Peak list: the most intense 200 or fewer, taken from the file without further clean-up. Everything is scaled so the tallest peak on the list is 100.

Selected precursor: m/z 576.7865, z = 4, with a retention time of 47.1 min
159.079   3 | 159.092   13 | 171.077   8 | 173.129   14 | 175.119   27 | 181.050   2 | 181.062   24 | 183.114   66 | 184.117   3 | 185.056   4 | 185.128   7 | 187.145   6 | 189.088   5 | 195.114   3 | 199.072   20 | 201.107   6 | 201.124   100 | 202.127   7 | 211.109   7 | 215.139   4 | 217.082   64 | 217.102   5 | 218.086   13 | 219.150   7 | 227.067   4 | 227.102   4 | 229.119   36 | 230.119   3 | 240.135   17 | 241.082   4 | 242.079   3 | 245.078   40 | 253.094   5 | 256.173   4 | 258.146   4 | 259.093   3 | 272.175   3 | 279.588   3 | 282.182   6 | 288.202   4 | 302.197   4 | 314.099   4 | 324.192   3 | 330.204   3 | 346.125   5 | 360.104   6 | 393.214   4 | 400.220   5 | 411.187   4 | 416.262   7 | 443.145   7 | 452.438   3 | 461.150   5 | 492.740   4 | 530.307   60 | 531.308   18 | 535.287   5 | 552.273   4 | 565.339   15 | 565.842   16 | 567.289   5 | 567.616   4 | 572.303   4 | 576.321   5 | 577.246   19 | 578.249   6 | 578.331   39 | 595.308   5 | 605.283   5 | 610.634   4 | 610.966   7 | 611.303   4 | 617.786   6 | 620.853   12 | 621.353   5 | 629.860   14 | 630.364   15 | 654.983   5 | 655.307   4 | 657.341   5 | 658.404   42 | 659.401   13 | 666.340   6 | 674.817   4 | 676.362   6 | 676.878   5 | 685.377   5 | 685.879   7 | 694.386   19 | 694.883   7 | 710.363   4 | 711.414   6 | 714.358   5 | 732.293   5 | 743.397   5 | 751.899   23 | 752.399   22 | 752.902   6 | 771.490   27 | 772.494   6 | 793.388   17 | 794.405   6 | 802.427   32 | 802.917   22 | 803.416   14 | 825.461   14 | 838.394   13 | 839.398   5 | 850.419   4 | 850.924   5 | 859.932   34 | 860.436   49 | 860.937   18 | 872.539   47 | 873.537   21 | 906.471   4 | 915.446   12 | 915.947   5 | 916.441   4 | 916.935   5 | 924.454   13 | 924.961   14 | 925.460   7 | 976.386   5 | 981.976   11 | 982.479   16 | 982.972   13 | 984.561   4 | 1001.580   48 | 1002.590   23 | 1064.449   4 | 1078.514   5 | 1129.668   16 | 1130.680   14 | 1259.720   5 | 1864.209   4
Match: EVLDEDTDEEKETLKNQLR
ID confidence: confident
Competing matches: n/a
Modified residues: none | Chemical formula: C95H158N26O40 | Mass error: +1.7 ppm | Matched intensity: 67% | Source protein: Rab GTPase-activating protein 1 (RABGAP1, Q9Y3P9) | Observed mass: 2303.117 Da | Residues the ladder does not order: E1-V2
Marked peaks: 201.124 -> a2, 217.082 -> int(DT), 530.307 -> y4, 860.436 -> y14++ iso1, 1001.580 -> y8, 872.539 -> y7, 658.404 -> y5, 245.078 -> int(DE), 229.119 -> b2, 859.932 -> y14++, 802.427 -> y13++, 175.119 -> y1, 771.490 -> y6, 1002.590 -> y8 iso1, 751.899 -> y12++, 752.399 -> y12++ iso1, 873.537 -> y7 iso1, 199.072 -> int(DT-H2O), 694.386 -> y11++, 860.937 -> y14++ iso2, 531.308 -> y4 iso1, 240.135 -> int(EK-H2O), 1129.668 -> y9, 982.479 -> y16++ iso1, 565.842 -> y9++ iso1, 630.364 -> y10++ iso1, 565.339 -> y9++, 924.961 -> y15++ iso1, 629.860 -> y10++, 1130.680 -> y9 iso1, 924.454 -> y15++, 218.086 -> int(DT) iso1, 915.446 -> y15-H2O++, 620.853 -> y10-H2O++, 981.976 -> y16++, 685.879 -> y11-NH3++, 416.262 -> y3, 211.109 -> b2-H2O, 694.883 -> y11++ iso1, 202.127 -> a2 iso1, 925.460 -> y15++ iso2, 752.902 -> y12++ iso2, 360.104 -> int(DED), 187.145 -> int(TL-CO), 772.494 -> y6 iso1, 189.088 -> int(DT-CO), 685.377 -> y11-H2O++, 916.935 -> y15-H2O++ iso3, 654.983 -> y16+++, 915.947 -> y15-H2O++ iso1, 535.287 -> y13+++, 850.924 -> y14-H2O++, 346.125 -> int(EDT), 621.353 -> y10-H2O++ iso1, 743.397 -> y12-NH3++, 288.202 -> y2, 916.441 -> y15-H2O++ iso2, 215.139 -> int(TL), 227.067 -> int(DE-H2O), 241.082 -> int(EE-H2O), 984.561 -> y8-NH3, 258.146 -> int(EK), 324.192 -> b3-H2O, 259.093 -> int(EE)

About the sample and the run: Sample from Homo sapiens. The sample: material: cultured colon cancer cells; method: Q Exactive LC-MS/MS. The peptides come from proteins digested with trypsin. Frag. method: HCD.